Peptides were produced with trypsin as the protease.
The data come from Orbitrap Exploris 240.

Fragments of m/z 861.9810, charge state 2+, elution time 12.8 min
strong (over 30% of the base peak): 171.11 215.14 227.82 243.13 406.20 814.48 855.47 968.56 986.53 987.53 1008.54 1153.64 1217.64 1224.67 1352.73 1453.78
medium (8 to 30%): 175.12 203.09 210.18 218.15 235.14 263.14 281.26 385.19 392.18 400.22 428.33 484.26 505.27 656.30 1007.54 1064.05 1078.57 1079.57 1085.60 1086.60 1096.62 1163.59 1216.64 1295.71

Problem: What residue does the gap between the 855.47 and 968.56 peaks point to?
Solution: Observed difference: 113.09. Matching residue: leucine or isoleucine (L/I). Residue mass: 113.08.

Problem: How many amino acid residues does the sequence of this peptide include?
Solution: A total of 17 residues.

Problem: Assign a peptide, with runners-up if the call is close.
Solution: VAVTGAAGQIGYSLLFR
Confidence in the match: high, 99%
Competing matches: nothing close

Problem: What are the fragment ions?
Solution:
- b2, 171.11
- y1, 175.12
- y7, 855.47
- y8, 968.56
- y9, 1096.62
- y10, 1153.64
- y11, 1224.67
- y12, 1295.71
- y13, 1352.73
- y14, 1453.78
Another precursor seems to contribute: IEYVMVGDPTWVLAK/2 at m/z 860.95, with y2 218.15, b2 243.13, b3 406.20, b4 505.27, y7 814.48, y9 986.53, y10 1085.60, y11 1216.64